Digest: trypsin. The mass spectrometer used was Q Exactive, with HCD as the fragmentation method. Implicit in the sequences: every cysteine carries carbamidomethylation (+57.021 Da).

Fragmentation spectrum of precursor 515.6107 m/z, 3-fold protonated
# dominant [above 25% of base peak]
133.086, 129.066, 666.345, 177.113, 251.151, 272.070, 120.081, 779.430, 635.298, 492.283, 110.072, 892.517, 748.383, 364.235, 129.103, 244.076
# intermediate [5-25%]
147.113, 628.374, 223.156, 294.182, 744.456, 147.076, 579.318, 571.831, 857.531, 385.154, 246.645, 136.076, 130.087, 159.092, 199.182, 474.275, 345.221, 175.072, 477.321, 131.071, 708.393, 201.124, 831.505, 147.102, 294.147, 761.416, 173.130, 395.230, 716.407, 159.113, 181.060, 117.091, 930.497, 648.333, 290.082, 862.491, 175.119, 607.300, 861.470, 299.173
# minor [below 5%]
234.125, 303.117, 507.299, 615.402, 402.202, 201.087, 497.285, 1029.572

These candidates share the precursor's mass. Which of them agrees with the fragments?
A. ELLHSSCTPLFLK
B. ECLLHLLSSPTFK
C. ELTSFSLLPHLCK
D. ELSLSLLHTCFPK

B

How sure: 0.99
Fragment matches:
m/z 666.345: y6
m/z 251.151: internal-LH
m/z 272.070: b2-H2O
m/z 120.081: immonium F
m/z 779.430: y7
m/z 635.298: b5-H2O
m/z 492.283: y4
m/z 110.072: immonium H
m/z 892.517: y8
m/z 748.383: b6-H2O
m/z 364.235: internal-LLH
m/z 129.103: y1-H2O
m/z 147.113: y1
m/z 628.374: y11^2
m/z 223.156: internal-LH-CO
m/z 294.182: y2
m/z 147.076: internal-SS-CO
m/z 579.318: y5
m/z 571.831: y10^2
m/z 385.154: b3-H2O
m/z 246.645: y4^2
m/z 130.087: y1-NH3
m/z 474.275: y4-H2O
m/z 175.072: internal-SS
m/z 477.321: internal-LLHL
m/z 708.393: y12^2
m/z 201.124: internal-LS
m/z 761.416: y7-H2O
m/z 173.130: internal-LS-CO
m/z 395.230: y3
m/z 648.333: y6-H2O
m/z 290.082: b2
m/z 861.470: b7-H2O
m/z 1029.572: y9